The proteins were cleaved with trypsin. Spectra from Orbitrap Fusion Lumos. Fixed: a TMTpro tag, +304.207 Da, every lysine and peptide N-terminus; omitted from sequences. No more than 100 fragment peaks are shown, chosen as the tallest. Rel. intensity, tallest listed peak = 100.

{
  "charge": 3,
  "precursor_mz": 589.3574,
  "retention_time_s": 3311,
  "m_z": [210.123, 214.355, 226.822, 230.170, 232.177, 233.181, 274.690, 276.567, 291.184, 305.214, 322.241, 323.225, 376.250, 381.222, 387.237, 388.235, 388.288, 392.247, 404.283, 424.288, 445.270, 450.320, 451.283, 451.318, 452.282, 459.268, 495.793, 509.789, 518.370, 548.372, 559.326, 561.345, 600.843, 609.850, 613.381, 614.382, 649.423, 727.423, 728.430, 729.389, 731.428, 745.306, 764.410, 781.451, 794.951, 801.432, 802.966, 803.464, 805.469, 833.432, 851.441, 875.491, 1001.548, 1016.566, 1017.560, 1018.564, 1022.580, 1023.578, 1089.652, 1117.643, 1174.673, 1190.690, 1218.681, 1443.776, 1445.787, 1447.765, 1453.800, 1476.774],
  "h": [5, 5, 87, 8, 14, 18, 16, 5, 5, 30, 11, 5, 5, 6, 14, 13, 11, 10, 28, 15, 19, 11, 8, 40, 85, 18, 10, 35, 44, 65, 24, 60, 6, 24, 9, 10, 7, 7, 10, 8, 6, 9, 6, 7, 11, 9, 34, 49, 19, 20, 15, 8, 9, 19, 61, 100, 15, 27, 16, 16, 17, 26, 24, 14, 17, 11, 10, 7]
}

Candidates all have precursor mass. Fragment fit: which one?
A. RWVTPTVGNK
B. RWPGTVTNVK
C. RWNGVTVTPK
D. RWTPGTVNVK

Option C: RWNGVTVTPK.

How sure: 99%
Peak assignments: y2++ = 274.690; intact tag = 305.214; b3++ = 381.222; y1+ = 451.318; b5++ = 459.268; b6++ = 509.789; y2+ = 548.372; b7++ = 559.326; b8-H2O++ = 600.843; b8++ = 609.850; y3+ = 649.423; b4-NH3+ = 801.432; b6-NH3+ = 1001.548; b6+ = 1018.564; a7+ = 1089.652; b7+ = 1117.643; a8+ = 1190.690; b8+ = 1218.681